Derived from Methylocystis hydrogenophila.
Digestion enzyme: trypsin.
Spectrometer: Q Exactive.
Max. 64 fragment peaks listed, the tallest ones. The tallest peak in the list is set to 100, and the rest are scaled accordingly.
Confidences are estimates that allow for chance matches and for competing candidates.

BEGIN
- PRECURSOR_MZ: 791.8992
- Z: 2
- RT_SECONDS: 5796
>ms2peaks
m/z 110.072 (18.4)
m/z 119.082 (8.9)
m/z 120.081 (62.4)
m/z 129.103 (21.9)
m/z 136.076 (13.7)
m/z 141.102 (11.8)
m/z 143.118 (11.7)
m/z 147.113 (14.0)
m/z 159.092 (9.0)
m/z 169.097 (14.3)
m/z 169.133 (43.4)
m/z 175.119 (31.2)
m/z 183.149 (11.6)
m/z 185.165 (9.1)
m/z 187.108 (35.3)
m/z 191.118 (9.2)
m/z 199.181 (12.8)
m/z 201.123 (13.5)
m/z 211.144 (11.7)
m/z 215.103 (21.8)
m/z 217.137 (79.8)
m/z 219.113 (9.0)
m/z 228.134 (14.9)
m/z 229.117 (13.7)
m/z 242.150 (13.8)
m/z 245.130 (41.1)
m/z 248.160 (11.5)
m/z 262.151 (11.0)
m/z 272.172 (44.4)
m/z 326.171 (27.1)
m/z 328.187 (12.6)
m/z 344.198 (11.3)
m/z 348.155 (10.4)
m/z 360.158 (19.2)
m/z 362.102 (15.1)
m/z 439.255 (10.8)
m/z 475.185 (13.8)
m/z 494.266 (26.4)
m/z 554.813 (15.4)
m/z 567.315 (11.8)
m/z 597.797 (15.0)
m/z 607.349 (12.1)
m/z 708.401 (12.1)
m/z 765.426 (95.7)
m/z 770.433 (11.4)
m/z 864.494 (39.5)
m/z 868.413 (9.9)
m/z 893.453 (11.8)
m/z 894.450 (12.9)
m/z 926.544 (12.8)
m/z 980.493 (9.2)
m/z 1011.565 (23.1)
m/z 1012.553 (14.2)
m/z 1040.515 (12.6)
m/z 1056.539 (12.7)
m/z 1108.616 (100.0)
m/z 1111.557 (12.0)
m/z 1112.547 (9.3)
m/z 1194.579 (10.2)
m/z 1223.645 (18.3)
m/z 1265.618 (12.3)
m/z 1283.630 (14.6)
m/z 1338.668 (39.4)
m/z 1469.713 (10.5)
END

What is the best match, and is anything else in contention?
IMDDPFVGTITFAR (0.99)

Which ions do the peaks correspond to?
120.081 [Imm-F], 175.119 [y1], 191.118 [internal FA-CO], 217.137 [a2], 219.113 [internal FA], 245.130 [b2], 344.198 [internal PFV], 360.158 [b3], 362.102 [internal MDD], 475.185 [b4], 494.266 [y4], 554.813 [y10++], 607.349 [y5], 708.401 [y6], 765.426 [y7], 864.494 [y8], 1011.565 [y9], 1108.616 [y10], 1223.645 [y11], 1338.668 [y12], 1469.713 [y13]

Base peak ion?
m/z 1108.616: y10, the last 10 residues (PFVGTITFAR), charge 1+.

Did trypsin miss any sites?
Zero missed sites.